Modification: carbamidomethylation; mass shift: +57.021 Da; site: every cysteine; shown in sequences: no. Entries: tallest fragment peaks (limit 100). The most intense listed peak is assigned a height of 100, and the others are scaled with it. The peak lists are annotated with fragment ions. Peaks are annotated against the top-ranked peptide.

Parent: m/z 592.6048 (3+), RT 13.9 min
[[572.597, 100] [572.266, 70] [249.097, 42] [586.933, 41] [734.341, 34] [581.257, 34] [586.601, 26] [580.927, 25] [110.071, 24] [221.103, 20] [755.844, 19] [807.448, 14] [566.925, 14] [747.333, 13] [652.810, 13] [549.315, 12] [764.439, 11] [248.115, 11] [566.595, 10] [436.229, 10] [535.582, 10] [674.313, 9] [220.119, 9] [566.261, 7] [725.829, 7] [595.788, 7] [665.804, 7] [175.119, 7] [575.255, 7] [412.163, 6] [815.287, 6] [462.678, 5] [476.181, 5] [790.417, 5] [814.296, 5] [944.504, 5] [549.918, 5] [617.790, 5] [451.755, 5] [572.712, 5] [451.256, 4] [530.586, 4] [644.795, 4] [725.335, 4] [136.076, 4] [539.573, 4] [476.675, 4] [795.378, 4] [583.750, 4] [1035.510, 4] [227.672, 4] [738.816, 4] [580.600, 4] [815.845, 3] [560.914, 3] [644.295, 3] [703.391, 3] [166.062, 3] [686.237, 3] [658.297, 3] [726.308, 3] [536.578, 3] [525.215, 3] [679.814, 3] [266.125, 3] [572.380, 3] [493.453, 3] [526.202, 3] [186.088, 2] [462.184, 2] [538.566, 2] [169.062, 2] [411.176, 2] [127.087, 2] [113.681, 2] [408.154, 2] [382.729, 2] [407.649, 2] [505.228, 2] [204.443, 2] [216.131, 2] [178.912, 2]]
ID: no confident match
Measured neutral mass: 1774.793 Da

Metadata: organism=Homo sapiens. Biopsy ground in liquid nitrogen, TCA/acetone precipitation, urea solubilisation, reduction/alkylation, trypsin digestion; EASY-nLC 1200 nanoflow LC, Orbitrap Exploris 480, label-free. Protease for the digest: trypsin. Fragment spectra were generated by HCD and measured on Orbitrap Exploris 480.